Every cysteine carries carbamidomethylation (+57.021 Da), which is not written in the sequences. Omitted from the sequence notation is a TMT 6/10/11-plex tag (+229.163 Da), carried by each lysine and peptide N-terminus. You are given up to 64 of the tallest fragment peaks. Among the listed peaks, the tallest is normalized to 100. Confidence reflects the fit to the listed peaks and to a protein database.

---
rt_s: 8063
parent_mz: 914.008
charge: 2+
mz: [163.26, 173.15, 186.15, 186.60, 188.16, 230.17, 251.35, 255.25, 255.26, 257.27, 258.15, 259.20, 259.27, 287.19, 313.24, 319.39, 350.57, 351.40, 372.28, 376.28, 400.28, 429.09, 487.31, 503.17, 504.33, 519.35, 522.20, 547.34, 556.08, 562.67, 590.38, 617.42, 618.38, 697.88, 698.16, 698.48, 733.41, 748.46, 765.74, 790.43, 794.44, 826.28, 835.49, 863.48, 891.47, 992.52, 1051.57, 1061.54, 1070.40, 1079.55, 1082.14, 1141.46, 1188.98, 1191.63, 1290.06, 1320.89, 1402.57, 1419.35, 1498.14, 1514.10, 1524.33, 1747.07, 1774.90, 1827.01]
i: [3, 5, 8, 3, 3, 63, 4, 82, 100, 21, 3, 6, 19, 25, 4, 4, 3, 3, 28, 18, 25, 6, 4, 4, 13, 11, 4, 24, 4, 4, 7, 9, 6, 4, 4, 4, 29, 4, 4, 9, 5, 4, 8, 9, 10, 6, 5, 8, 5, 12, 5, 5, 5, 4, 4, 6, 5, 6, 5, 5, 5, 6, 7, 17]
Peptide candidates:
- GLFADGTTSMLQK	99%
Calculated mass: 1826.0014 Da
Intensity explained: 49%
Cleavages seen: 12 of 12
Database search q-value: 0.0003
Protein: Fatty-acid amide hydrolase 1 (A0A3Q2CBK4)
Protein positions: 362-374
Organism: Cyprinodon variegatus
Observed mass: 1826.001 Da
Residues whose order the peaks leave open: none
Identified fragments: 376.28 y1 +K, 504.33 y2 +Q, 617.42 y3 +L, 748.46 y4 +M, 835.49 y5 +S, 287.19 b1 +G, 400.28 b2 +L, 547.34 b3 +F, 618.38 b4 +A, 733.41 b5 +D, 790.43 b6 +G, 891.47 b7 +T, 992.52 b8 +T, 1079.55 b9 +S, 487.31 y2-NH3, 1191.63 y9-H2O, 1061.54 b9-H2O, 259.20 a1, 372.28 a2, 519.35 a3, 590.38 a4, 863.48 a7, 1051.57 a9, 1827.01 precursor, 230.17 tag ion

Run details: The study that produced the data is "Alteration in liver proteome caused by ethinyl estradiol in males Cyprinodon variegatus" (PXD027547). The sample material stems from Cyprinodon variegatus. Cleavage enzyme: trypsin. Tandem mass spectra were obtained on LTQ Orbitrap Elite.